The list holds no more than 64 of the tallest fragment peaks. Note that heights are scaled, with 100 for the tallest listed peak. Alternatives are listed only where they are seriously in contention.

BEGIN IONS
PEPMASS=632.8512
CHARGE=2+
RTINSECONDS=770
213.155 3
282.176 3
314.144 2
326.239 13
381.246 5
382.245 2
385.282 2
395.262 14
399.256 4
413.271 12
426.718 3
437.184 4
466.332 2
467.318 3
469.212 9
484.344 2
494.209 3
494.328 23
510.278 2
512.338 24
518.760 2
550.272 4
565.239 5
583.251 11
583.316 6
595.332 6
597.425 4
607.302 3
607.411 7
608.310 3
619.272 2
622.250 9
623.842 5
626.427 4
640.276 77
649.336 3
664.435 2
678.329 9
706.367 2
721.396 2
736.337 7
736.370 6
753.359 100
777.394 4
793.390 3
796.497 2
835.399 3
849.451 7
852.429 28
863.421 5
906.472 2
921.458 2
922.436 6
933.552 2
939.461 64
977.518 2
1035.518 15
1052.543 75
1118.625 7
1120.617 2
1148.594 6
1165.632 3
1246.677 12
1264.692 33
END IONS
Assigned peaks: 469.21 = y5, 583.25 = y6, 640.28 = y7, 753.36 = y8, 852.43 = y9, 426.72 = y9++, 939.46 = y10, 1052.54 = y11, 1165.63 = y12, 583.32 = y12++, 213.16 = b2, 326.24 = b3, 413.27 = b4, 512.34 = b5, 796.50 = b8, 933.55 = b9, 1118.63 = b11, 595.33 = b12++, 314.14 = y4-H2O, 736.34 = y8-NH3, 835.40 = y9-NH3, 921.46 = y10-H2O, 922.44 = y10-NH3, 1035.52 = y11-NH3, 1148.59 = y12-NH3, 395.26 = b4-H2O, 494.33 = b5-H2O, 607.41 = b6-H2O, 664.44 = b7-H2O, 484.34 = a5, 623.84 = parent-H2O++, 1264.69 = parent, 437.18 = int(GNHQ)
Call: VLLSVLGNHQGAG
Certainty: confident
Modified residues: none; Calculated mass: 1263.6935 Da; Mass error: -4.5 ppm; Matched intensity: 82%; Cleavages seen: 11 of 12; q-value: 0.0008; Neutral mass: 1263.688 Da; Termini: one end was not made by the enzyme; Order not fixed by the main ion series: Q10-G11

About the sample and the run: Proteolysis was carried out with trypsin. Instrument and fragmentation method: timsTOF Pro, CID.